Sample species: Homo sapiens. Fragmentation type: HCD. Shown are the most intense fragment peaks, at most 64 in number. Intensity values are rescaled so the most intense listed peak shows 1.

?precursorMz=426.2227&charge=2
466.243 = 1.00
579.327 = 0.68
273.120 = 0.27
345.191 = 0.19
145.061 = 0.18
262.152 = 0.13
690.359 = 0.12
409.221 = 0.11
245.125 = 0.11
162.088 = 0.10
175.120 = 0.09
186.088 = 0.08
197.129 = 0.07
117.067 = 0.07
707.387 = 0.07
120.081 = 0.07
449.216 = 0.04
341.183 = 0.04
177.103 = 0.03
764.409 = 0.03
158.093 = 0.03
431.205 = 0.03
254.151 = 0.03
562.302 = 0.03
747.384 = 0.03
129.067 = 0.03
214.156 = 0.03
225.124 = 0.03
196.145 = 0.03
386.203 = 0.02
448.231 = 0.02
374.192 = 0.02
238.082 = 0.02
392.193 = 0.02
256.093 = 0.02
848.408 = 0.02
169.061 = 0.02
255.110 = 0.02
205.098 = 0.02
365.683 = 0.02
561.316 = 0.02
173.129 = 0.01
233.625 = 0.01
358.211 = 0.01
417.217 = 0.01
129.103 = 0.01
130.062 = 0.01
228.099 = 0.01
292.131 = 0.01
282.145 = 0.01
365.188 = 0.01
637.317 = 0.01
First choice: SGQLGFSR (0.99)
PTMs: none; Elemental formula: C36H58N12O12; Monoisotopic mass: 850.4297 Da; Mass error: +1.3 ppm
What each peak is: 175.120 y1, 262.152 y2, 409.221 y3, 466.243 y4, 233.625 y4²⁺, 579.327 y5, 707.387 y6, 764.409 y7, 145.061 b2, 273.120 b3, 386.203 b4, 158.093 y1-NH3, 392.193 y3-NH3, 448.231 y4-H2O, 449.216 y4-NH3, 561.316 y5-H2O, 562.302 y5-NH3, 690.359 y6-NH3, 345.191 y6-H2O²⁺, 747.384 y7-NH3, 374.192 y7-NH3²⁺, 255.110 b3-H2O, 256.093 b3-NH3, 117.067 a2, 245.125 a3, 358.211 a4, 417.217 precursor-H2O²⁺, 177.103 int(GF-CO), 186.088 int(GQ), 205.098 int(GF), 292.131 int(GFS), 120.081 F immonium